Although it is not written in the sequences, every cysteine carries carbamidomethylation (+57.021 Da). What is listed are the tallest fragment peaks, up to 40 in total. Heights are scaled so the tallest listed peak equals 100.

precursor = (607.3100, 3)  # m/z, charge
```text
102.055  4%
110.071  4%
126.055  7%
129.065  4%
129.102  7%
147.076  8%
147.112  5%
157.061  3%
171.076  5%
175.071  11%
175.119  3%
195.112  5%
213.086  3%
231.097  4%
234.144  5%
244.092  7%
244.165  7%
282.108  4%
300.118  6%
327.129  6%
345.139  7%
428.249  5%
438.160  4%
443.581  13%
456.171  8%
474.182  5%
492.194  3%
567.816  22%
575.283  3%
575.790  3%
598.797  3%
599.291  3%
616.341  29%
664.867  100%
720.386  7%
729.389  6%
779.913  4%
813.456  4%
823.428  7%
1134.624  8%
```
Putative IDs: {"SSSTEPPPPVRQEPSPK": "99%"}
PTMs: none | Matched intensity: 76% | Species: Homo sapiens | Measured neutral mass: 1818.908 Da
Peaks accounted for:
imm. E	102.055
y1-H2O+	129.102
a2+	147.076
y1+	147.112
b2-H2O+	157.061
b2+	175.071
internal-PP	195.112
internal-TE-H2O	213.086
internal-TE	231.097
b3-H2O+	244.092
y2+	244.165
b4-H2O+	345.139
y4+	428.249
b5-H2O+	474.182
b5+	492.194
y10++	567.816
y11++	616.341
y12++	664.867
y13-H2O++	720.386
y13++	729.389
y14++	779.913
y15++	823.428
y10+	1134.624

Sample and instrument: organism=Homo sapiens. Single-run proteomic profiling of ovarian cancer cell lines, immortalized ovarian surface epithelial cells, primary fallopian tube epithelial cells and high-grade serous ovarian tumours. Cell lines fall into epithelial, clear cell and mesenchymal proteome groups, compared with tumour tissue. Conditions of this sample: material: cell line; strain: 59M. Enzymatic digestion was performed using trypsin. Fragmentation method: HCD.